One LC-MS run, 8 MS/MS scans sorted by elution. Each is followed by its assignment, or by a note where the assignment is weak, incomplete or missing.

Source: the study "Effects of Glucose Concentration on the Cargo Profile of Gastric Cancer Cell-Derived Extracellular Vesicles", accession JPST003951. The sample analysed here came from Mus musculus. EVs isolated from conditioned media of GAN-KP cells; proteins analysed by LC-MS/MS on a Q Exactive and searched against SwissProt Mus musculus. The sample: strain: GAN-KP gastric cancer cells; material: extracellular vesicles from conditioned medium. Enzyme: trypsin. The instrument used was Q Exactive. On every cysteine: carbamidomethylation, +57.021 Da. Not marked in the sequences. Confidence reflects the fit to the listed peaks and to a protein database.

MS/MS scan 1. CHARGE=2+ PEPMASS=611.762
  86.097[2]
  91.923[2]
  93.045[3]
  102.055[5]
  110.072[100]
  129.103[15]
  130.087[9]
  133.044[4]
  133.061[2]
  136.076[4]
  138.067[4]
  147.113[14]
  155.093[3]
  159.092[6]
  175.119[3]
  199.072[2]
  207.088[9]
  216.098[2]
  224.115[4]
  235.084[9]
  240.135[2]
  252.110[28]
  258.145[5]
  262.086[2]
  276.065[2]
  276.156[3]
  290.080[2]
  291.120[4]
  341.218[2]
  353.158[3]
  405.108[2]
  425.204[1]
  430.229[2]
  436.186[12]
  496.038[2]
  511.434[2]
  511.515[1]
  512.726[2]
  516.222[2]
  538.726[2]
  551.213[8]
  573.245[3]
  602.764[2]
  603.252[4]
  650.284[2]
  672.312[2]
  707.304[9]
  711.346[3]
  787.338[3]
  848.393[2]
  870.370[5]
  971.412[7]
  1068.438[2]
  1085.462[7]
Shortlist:
1. HNTYGVDCEK - 0.99
Annotated peaks: imm(E) (102.055) | imm(H) (110.072) | y1-H2O (129.103) | y1-NH3 (130.087) | imm(C(cam)) (133.044) | imm(Y) (136.076) | y1 (147.113) | int(NT) (216.098) | a2 (224.115) | b2-NH3 (235.084) | b2 (252.110) | y2-H2O (258.145) | int(CE-CO) (262.086) | int(DC) (276.065) | y2 (276.156) | int(CE) (290.080) | b3 (353.158) | int(DCE) (405.108) | y3 (436.186) | b4 (516.222) | y4 (551.213) | b5 (573.245) | prec-NH3++ (603.252) | y5 (650.284) | b6 (672.312) | y6 (707.304) | b7 (787.338) | y7 (870.370) | y8 (971.412) | y9-NH3 (1068.438) | y9 (1085.462)

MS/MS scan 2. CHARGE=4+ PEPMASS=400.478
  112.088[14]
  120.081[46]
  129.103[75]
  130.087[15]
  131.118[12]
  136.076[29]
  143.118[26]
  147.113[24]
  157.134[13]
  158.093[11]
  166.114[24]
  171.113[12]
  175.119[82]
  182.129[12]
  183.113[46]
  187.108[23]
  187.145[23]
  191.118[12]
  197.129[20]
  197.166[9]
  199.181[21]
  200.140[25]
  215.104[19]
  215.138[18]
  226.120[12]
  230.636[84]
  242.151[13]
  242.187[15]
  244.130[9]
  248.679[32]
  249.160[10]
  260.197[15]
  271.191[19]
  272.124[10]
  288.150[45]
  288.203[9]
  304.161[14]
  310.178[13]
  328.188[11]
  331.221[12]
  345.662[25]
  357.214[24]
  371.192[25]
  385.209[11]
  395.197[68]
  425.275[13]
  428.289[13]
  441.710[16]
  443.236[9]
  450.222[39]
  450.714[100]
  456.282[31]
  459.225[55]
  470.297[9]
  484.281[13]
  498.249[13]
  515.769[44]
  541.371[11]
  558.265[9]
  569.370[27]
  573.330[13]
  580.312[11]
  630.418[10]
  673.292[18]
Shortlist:
1. GATLLLIQDQEELR - 0.90
Annotated peaks: imm(R-NH3) (112.088) | y1-NH3 (158.093) | y1 (175.119) | y2 (288.203) | y6++ (395.197) | a5 (428.289) | y7-H2O++ (450.222) | y7-NH3++ (450.714) | b5 (456.282) | y7++ (459.225) | y8++ (515.769) | a6 (541.371) | b6 (569.370)

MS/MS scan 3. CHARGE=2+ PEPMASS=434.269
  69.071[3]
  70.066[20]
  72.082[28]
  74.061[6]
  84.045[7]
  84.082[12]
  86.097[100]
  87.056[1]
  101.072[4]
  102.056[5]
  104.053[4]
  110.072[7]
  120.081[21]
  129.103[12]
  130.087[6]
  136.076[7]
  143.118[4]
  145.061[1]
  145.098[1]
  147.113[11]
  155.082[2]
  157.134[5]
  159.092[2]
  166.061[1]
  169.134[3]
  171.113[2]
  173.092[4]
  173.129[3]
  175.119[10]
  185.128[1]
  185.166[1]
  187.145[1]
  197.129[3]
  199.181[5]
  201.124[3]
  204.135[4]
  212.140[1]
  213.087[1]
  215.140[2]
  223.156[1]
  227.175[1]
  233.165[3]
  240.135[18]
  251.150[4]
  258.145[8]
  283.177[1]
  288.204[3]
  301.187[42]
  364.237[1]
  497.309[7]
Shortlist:
1. GSLLPVPGK - 0.99
Annotated peaks: imm(P) (70.066) | imm(V) (72.082) | imm(K-NH3) (84.082) | imm(L/I) (86.097) | y1-H2O (129.103) | y1-NH3 (130.087) | b2 (145.061) | y1 (147.113) | int(PG) (155.082) | int(PV-CO) (169.134) | int(SL-CO) (173.129) | int(PV) (197.129) | int(LL-CO) (199.181) | int(SL) (201.124) | y2 (204.135) | int(LL) (227.175) | b3-H2O (240.135) | b3 (258.145) | y3-H2O (283.177) | y3 (301.187) | y5 (497.309)

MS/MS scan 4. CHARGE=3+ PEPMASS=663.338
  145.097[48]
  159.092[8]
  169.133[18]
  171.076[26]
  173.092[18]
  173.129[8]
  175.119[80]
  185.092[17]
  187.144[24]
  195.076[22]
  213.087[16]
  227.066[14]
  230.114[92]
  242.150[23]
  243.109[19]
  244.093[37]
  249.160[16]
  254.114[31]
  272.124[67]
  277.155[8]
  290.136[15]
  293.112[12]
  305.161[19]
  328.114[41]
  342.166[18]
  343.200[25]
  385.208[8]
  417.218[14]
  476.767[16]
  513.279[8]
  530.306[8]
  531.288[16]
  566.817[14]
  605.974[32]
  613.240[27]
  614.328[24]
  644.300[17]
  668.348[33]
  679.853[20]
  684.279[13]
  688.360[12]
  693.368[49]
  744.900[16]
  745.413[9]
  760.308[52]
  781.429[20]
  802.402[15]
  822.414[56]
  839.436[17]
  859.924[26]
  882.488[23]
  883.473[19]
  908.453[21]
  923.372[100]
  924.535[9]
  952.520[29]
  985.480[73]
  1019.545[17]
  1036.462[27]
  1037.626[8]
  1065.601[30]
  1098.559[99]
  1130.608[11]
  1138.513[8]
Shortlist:
1. TAPDDLQDLHTLHLQDR - 0.99
Annotated peaks: a2 (145.097) | b2 (173.092) | y1 (175.119) | a3 (242.150) | int(PDD) (328.114) | y4-H2O (513.279) | y4 (531.288) | y9++ (566.817) | y15+++ (605.974) | y5 (668.348) | y11-NH3++ (679.853) | int(PDDLQD) (684.279) | y11++ (688.360) | y12++ (744.900) | y6 (781.429) | y13++ (802.402) | y14++ (859.924) | y7 (882.488) | y15++ (908.453) | y8 (1019.545)

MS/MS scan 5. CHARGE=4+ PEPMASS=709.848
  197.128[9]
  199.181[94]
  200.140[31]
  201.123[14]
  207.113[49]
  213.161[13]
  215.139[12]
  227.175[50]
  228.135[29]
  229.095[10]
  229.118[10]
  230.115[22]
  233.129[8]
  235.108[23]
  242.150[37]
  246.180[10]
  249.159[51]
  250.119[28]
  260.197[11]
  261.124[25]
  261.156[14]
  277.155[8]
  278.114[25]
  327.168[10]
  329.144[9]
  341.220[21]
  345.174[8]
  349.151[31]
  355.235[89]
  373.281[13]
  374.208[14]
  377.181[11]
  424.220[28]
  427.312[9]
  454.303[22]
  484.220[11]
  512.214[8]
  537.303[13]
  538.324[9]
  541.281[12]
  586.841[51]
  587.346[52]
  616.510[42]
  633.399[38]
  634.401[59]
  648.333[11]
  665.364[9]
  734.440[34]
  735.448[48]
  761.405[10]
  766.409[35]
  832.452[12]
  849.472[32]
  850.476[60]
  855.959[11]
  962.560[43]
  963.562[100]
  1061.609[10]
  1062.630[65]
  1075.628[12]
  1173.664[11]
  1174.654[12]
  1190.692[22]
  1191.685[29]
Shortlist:
1. AYNYVAQEVDGYHAFQTLTQIYNK - 0.90
Annotated peaks: a2 (207.113) | b2 (235.108) | y2 (261.156) | b3 (349.151) | y3 (424.220) | a4 (484.220) | b4 (512.214) | y4 (537.303) | y5-NH3 (648.333) | y5 (665.364) | y6 (766.409)

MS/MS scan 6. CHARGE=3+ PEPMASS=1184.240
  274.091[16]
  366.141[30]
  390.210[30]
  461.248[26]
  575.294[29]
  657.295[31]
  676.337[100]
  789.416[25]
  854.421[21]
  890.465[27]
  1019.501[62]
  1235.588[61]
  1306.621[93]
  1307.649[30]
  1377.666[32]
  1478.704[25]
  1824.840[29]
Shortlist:
1. QADEDIQGTQNLLTSIESETAASEETLTNASQR - 0.90
Annotated peaks: y3 (390.210) | y4 (461.248) | y5 (575.294) | y6 (676.337) | y7 (789.416) | y8 (890.465) | y9 (1019.501) | y11 (1235.588) | y12 (1306.621) | y13 (1377.666) | y14 (1478.704)

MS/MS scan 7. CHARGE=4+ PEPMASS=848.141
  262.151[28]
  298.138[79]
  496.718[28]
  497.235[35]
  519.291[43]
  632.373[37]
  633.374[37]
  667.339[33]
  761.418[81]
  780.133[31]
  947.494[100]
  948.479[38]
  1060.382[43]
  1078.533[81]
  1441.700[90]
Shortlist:
1. LCGGDDDAAGQFFPEAAQVAYQMWELSAVSR - 0.60
2. something unlisted - 0.40
Annotated peaks: y2 (262.151) | int(PEA) (298.138) | int(PEAAQ) (497.235) | y5 (519.291) | y6 (632.373) | y7 (761.418) | y8 (947.494) | y9 (1078.533)

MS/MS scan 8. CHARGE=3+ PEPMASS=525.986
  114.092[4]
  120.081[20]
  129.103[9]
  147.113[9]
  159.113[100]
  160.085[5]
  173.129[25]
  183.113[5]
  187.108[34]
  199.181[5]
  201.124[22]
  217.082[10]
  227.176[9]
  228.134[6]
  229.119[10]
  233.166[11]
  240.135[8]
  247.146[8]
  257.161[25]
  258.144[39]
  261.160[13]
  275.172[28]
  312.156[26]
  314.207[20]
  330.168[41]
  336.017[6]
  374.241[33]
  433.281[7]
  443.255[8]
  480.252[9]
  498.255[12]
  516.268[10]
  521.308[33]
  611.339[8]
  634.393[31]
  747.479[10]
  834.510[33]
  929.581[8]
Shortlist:
1. SVIDTLLSLLFVQK - 0.99
Annotated peaks: imm(F) (120.081) | y1-H2O (129.103) | y1 (147.113) | a2 (159.113) | int(LS-CO) (173.129) | int(LS-H2O) (183.113) | b2 (187.108) | int(LL-CO) (199.181) | int(LS) (201.124) | int(DT) (217.082) | int(LL) (227.176) | int(VQ) (228.134) | int(ID) (229.119) | int(FV) (247.146) | y2-H2O (257.161) | y2-NH3 (258.144) | y4++ (261.160) | y2 (275.172) | int(IDT-H2O) (312.156) | int(LLS) (314.207) | int(IDT) (330.168) | y3 (374.241) | b5-H2O (498.255) | b5 (516.268) | y4 (521.308) | b6-H2O (611.339) | y5 (634.393) | y6 (747.479) | y7 (834.510) | y8-H2O (929.581)